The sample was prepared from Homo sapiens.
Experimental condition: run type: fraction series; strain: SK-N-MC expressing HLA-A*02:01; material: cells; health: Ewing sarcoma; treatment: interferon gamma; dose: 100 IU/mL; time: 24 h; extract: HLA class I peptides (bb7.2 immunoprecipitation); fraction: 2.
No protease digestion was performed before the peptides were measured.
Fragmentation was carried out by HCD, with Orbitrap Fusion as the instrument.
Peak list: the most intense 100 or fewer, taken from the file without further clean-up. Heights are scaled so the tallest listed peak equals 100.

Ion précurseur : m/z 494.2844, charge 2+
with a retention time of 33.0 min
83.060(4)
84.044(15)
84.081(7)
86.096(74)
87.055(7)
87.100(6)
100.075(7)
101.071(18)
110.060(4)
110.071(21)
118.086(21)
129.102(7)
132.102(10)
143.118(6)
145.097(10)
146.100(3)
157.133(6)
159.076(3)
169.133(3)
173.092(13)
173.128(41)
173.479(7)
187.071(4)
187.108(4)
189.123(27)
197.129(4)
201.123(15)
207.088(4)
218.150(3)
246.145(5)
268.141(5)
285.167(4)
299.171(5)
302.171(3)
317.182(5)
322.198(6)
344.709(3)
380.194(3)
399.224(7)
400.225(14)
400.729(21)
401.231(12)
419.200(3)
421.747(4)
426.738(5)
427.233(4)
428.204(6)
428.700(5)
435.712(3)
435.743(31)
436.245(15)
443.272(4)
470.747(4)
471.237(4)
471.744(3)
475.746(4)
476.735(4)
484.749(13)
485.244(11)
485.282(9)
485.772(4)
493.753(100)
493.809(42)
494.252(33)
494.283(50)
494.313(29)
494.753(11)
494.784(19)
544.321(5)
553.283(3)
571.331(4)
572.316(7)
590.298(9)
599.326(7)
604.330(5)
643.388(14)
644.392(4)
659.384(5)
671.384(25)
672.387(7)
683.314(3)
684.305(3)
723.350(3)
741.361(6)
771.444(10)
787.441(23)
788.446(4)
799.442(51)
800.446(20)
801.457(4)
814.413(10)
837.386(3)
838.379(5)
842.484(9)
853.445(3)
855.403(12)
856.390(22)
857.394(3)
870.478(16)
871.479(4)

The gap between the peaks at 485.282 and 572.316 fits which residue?
The gap equals 87.034 and corresponds to serine (S), which has a residue mass of 87.032.

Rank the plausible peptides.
{"SLQRSVQAV": "99%"}

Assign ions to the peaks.
84.04 = Imm-Q-NH3, 86.10 = Imm-L/I, 87.10 = Imm-L/I iso1, 100.08 = y1-H2O, 101.07 = Imm-Q, 118.09 = y1, 173.13 = a2, 187.11 = internal SV, 189.12 = y2, 201.12 = b2, 285.17 = internal QR, 299.17 = y3-H2O, 317.18 = y3, 399.22 = y4-NH3, 400.23 = b7++, 426.74 = b8-H2O++, 427.23 = b8-NH3++, 435.74 = b8++, 436.25 = b8++ iso1, 485.28 = b4, 485.77 = precursor-NH3++, 494.28 = precursor++, 494.78 = precursor++ iso1, 544.32 = a5, 572.32 = b5, 643.39 = a6, 644.39 = a6 iso1, 659.38 = y6, 671.38 = b6, 672.39 = b6 iso1, 771.44 = a7, 787.44 = y7, 788.45 = y7 iso1, 799.44 = b7, 800.45 = b7 iso1, 842.48 = a8, 853.45 = b8-NH3, 870.48 = b8, 871.48 = b8 iso1

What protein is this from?
E3 ubiquitin-protein ligase MYCBP2 (MYCBP2, O75592), residues 322 to 330.

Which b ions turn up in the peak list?
b2, b4, b5, b6, b7 and b8.

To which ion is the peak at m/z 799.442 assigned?
m/z 799.442 is b7: the first 7 residues (SLQRSVQ), charge 1+.